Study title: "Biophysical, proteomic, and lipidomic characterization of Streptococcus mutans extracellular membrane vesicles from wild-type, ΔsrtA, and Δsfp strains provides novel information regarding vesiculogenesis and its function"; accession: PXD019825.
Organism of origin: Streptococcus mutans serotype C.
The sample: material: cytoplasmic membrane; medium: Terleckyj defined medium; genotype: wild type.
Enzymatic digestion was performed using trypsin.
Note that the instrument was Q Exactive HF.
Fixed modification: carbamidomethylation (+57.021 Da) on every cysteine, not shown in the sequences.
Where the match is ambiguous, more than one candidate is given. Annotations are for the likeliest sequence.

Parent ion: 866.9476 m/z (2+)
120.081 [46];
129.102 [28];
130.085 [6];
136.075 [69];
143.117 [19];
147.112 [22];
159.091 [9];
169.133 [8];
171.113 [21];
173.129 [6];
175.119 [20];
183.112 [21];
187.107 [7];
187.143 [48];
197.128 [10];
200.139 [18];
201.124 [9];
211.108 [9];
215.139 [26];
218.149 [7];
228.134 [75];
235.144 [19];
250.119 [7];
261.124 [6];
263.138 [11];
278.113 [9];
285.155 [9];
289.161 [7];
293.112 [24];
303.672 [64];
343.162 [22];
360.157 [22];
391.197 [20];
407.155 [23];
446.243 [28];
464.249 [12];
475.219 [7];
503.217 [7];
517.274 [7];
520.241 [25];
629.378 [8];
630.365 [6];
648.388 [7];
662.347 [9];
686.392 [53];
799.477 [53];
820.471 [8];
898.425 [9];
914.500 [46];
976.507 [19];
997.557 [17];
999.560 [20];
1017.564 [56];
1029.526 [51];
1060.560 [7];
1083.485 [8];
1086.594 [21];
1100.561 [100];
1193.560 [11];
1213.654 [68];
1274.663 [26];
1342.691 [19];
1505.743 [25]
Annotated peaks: 175.119 (y1); 289.161 (y2); 629.378 (y5); 686.392 (y6); 799.477 (y7); 914.500 (y8); 1029.526 (y9); 1100.561 (y10); 1213.654 (y11); 1342.691 (y12); 1505.743 (y13); 228.134 (b2); 391.197 (b3); 520.241 (b4); 211.108 (b2-NH3); 503.217 (b4-NH3); 200.139 (a2); 143.117 (int LG-CO); 171.113 (int LG); 250.119 (int NY-CO); 278.113 (int NY); 285.155 (int LGN); 293.112 (int YE); 407.155 (int NYE); 136.075 (imm(Y))
ID: INYELAN(+0.98)DLGNLLNR (99%)
Calculated mass: 1731.8792 Da
Precursor mass error: +0.9 ppm
Share of listed intensity explained: 54%
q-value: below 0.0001
Protein: Methionine--tRNA ligase (metG, A0AAX1K2M5)
Species: Streptococcus mutans
Stretches of unproven order: I1-N2, N11-L13